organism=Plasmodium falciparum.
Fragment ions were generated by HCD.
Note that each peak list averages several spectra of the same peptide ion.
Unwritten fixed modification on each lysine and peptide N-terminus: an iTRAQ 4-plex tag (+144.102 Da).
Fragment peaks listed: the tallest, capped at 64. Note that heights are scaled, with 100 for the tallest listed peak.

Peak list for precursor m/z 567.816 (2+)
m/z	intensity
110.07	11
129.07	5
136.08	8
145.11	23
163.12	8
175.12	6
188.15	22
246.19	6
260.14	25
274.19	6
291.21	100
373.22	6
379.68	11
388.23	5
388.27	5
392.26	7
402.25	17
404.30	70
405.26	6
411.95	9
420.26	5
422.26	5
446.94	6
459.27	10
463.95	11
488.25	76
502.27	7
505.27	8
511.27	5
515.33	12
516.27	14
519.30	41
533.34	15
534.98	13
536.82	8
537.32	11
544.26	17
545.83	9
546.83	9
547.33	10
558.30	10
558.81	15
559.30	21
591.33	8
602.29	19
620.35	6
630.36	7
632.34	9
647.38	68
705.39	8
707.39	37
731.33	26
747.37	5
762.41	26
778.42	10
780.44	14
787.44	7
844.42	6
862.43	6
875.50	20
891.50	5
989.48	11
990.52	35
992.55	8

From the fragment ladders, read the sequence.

The neutral mass is 1133.617 Da for the 2+ precursor at m/z 567.816.

The y series is read from the C-terminus and starts from water plus a proton (19.018):
y1 291.21: +272.19 = K(+144.10)
y2 404.30: +113.09 = L/I
y3 533.34: +129.04 = E
y4 647.38: +114.04 = N
y5 762.41: +115.03 = D
y6 875.50: +113.09 = L/I
From the last y ion up to MH+: 259.12 = D with the terminal +144.10

With a proton (1.007) as the starting point, the b ladder from the N-terminus reads:
b1 260.14: +259.13 = D with the terminal +144.10
b2 373.22: +113.08 = L/I
b3 488.25: +115.03 = D
b4 602.29: +114.04 = N
b5 731.33: +129.04 = E
b6 844.42: +113.09 = L/I
Beyond the last b ion, up to the whole peptide (MH+, less water): 272.19 = K(+144.10)

Sequence matched: DLDNELK (theoretical mass 1133.617 Da). Telling L from I takes more than these masses.

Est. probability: 0.99
Identified fragments: 291.21 y1, 404.30 y2, 533.34 y3, 647.38 y4, 762.41 y5, 875.50 y6, 260.14 b1, 373.22 b2, 488.25 b3, 602.29 b4, 731.33 b5, 844.42 b6, 274.19 y1-NH3, 515.33 y3-H2O, 630.36 y4-NH3, 558.81 parent-H2O 2+, 559.30 parent-NH3 2+, 145.11 whole tag